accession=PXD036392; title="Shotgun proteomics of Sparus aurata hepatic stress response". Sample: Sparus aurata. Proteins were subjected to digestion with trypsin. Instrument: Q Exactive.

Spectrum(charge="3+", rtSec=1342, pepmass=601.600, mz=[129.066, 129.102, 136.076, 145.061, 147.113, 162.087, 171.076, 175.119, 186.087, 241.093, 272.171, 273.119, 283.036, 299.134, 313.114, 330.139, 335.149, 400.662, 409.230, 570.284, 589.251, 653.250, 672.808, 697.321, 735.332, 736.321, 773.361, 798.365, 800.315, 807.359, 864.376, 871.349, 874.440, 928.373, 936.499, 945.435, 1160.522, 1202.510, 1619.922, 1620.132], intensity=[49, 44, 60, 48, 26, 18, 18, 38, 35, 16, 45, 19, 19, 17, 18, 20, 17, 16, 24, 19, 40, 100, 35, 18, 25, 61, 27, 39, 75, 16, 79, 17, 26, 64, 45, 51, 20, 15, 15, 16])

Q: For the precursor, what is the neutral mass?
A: Evaluating 3 × (m/z − 1.00728) gives 1801.778 Da.

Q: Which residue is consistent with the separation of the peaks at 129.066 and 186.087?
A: The gap is 57.021, which matches glycine (G), residue mass 57.021.

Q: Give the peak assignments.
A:
  175.12 y1
  272.17 y2
  409.23 y3
  697.32 y5
  798.37 y6
  945.44 y7
  1160.52 y9
  672.81 y11++
  129.07 b2
  186.09 b3
  330.14 b5

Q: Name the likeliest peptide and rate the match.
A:
* AGGGSEPSSQFTC(cam)QHPR - high, 99%